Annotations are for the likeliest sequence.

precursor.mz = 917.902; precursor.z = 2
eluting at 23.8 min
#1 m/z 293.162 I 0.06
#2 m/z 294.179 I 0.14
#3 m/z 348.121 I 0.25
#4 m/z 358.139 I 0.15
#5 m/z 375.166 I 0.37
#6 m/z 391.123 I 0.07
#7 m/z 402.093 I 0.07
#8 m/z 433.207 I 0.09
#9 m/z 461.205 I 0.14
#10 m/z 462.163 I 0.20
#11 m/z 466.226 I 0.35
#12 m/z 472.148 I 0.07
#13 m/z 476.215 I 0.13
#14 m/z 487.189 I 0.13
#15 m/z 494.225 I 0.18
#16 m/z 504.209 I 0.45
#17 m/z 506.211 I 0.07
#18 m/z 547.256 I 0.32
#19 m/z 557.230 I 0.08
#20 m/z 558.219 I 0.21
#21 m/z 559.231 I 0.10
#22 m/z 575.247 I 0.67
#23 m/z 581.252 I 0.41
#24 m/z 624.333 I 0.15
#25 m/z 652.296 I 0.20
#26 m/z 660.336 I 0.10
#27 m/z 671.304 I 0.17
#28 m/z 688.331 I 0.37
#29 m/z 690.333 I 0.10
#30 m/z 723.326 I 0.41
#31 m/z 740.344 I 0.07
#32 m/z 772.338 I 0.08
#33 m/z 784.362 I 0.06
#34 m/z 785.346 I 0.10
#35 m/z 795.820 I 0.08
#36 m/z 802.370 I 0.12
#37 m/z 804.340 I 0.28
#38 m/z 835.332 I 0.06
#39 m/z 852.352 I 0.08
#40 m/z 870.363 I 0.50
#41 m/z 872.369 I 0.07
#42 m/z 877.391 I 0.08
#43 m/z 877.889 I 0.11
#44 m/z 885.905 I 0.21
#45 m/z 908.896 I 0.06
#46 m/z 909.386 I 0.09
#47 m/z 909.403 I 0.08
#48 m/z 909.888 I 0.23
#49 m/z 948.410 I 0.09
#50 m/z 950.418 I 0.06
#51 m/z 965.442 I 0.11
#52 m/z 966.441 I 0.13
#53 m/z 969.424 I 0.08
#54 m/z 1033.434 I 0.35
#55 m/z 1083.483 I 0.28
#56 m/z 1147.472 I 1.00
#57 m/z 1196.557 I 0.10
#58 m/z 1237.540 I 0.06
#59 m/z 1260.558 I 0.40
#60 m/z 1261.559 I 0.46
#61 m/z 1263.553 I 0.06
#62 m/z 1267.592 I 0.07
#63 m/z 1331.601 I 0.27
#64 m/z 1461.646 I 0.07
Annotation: 294.18 (y2), 348.12 (int M(+15.99)EA), 358.14 (b3-NH3), 375.17 (b3), 461.21 (int M(+15.99)EAI), 462.16 (int NM(+15.99)EA), 466.23 (y4), 476.22 (a4), 487.19 (b4-NH3), 504.21 (b4), 547.26 (a5), 557.23 (b5-H2O), 558.22 (b5-NH3), 575.25 (b5), 581.25 (y5), 624.33 (b6-CH4SO), 652.30 (y6), 660.34 (a6), 671.30 (b6-NH3), 688.33 (b6), 723.33 (y7), 772.34 (y14-CH4SO(2+)), 784.36 (b7-H2O), 785.35 (b7-NH3), 795.82 (y14-NH3(2+)), 802.37 (b7), 804.34 (y14(2+)), 852.35 (y8-H2O), 870.36 (y8), 885.91 (precursor-CH4SO(2+)), 908.90 (precursor-H2O(2+)), 909.39 (precursor-NH3(2+)), 909.40 (precursor-H2O(2+) M+1), 948.41 (b8-NH3), 965.44 (b8), 966.44 (b8 M+1), 969.42 (y9-CH4SO), 1033.43 (y9), 1147.47 (y10), 1196.56 (y11-CH4SO), 1237.54 (b11-NH3), 1260.56 (y11), 1261.56 (y11 M+1), 1267.59 (y12-CH4SO), 1331.60 (y12)
First choice: LNM(+15.99)EAINYM(+15.99)AADGDFK
Confidence: 98%
Formula: C78H119N19O28S2
Monoisotopic mass: 1833.7913 Da
Bonds covered: 12 of 15
Taxon: Mus musculus
Observed mass: 1833.789 Da

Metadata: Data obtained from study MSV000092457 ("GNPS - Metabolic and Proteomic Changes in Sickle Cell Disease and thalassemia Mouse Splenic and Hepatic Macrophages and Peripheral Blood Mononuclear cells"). Species of origin: Mus musculus. Sample details: material: spleen macrophages; health: beta-thalassemia; genotype: Hbbth3/+ (heterozygous beta1/beta2 globin deletion). Digestion was done with trypsin. Tandem mass spectra were obtained on timsTOF Pro 2.